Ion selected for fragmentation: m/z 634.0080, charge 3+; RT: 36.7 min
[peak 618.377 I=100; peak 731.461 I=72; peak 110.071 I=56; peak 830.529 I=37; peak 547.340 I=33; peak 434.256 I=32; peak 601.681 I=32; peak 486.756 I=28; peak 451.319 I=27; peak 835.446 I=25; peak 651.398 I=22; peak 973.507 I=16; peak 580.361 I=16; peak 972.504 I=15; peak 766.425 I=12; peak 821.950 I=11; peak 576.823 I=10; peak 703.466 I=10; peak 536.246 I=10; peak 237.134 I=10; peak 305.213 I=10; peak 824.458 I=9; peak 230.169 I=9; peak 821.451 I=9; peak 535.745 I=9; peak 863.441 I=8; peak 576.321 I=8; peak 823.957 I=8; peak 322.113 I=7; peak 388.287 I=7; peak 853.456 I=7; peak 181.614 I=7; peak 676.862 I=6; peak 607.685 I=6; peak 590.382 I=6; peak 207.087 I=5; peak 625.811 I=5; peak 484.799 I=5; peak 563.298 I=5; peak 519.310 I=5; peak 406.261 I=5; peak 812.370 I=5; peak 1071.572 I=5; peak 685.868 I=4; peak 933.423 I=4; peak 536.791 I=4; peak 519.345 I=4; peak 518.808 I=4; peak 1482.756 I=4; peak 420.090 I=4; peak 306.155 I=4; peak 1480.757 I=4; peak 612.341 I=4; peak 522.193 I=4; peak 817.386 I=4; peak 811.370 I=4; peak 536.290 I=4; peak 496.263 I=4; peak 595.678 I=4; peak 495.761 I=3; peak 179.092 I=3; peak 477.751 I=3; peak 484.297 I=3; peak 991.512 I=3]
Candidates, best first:
1) [TMTpro]-EIAIVHS[Phospho]DAEK[TMTpro] - 99%
Modified residues: a TMTpro tag on the N-terminus, phosphorylation on S7 and a TMTpro tag on K11
Molecular formula: C68[13C]14H137N16[15N]4O28P
Theoretical neutral mass: 1899.0000 Da
Share of listed intensity explained: 75%
Protein match: Pinin (PNN, Q9H307)
Protein positions: 341-351
Species: Homo sapiens
Order not fixed by the main ion series: none
Peak identities: y1 = 451.32, y2 = 580.36, y3 = 651.40, y4 = 766.43, y5 = 933.42, y6(2+) = 535.75, b1 = 434.26, b2 = 547.34, b3 = 618.38, b4 = 731.46, b5 = 830.53, b6(2+) = 484.30, y5-H3PO4 = 835.45, y6-H3PO4 = 972.50, y6-H3PO4(2+) = 486.76, y7-H3PO4 = 1071.57, y7-H3PO4(2+) = 536.29, b7-H3PO4(2+) = 518.81, b8-H3PO4(2+) = 576.32, a1 = 406.26, a2 = 519.35, a3 = 590.38, a4 = 703.47, internal VH = 237.13, internal HS[Phospho]D = 420.09, immonium H = 110.07, intact tag = 305.21, b7-H3PO4(2+) iso1 = 519.31, y6(2+) iso1 = 536.25, y7-H3PO4(2+) iso1 = 536.79, b8-H3PO4(2+) iso1 = 576.82, y6-H3PO4 iso1 = 973.51

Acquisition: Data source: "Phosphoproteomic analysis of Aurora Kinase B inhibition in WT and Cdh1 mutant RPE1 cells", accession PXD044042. The sample derives from Homo sapiens. Sample details: strain: RPE1; material: cells; tmt mix: wild type and Cdh1 mutant, barasertib and untreated. enzyme=trypsin. Acquisition: HCD on Orbitrap Eclipse.